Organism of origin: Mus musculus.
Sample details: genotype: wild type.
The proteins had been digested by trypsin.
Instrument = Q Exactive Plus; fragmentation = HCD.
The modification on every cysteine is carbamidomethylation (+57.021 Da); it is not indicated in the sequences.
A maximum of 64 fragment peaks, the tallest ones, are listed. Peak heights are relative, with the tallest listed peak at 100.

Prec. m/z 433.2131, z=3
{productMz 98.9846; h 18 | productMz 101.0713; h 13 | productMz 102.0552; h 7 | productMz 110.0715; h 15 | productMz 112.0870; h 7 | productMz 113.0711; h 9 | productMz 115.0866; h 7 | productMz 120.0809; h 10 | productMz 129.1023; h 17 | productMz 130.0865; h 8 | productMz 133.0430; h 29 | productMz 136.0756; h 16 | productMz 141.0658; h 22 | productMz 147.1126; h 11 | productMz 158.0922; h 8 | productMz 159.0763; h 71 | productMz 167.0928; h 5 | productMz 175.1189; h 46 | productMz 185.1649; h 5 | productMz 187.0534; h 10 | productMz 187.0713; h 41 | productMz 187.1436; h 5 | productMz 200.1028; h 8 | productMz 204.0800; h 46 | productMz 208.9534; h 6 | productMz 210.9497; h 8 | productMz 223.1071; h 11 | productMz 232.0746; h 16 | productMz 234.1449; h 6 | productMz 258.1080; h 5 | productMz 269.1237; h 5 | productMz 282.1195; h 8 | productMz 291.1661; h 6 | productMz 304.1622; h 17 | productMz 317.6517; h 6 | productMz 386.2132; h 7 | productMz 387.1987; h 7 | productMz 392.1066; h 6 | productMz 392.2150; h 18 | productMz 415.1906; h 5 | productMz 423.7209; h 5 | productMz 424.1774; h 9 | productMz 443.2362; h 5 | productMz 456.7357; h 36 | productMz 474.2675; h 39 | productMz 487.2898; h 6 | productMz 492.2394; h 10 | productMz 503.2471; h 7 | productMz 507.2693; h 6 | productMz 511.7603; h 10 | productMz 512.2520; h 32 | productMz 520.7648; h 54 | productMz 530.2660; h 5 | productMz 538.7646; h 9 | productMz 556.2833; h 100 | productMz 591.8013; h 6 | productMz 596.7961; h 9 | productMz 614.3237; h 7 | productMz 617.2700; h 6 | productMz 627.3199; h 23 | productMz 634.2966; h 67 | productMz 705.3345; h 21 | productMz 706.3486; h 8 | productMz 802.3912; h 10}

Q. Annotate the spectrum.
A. 556.2833 [y11²⁺], 159.0763 [a2], 520.7648 [y10²⁺], 175.1189 [y1], 187.0713 [b2], 456.7357 [y9²⁺], 512.2520 [y6-H2O], 627.3199 [y7], 392.2150 [y8²⁺], 101.0713 [imm Q], 511.7603 [y10-H2O²⁺], 158.0922 [y1-NH3], 200.1028 [internal AQ], 112.0870 [imm R-NH3], 386.2132 [y4], 102.0552 [imm E], 591.8013 [y12²⁺], 258.1080 [b3], 443.2362 [y5], 530.2660 [y6], 269.1237 [internal GPGG]

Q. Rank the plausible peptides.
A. DAAQERPSGPGGR, near certain

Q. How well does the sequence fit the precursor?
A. m/z (calc) = 433.2130; error = +0.3 ppm.

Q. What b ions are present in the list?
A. b2 and b3.

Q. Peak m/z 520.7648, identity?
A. That peak, m/z 520.7648, is y10²⁺: the last 10 residues (QERPSGPGGR), charge 2+.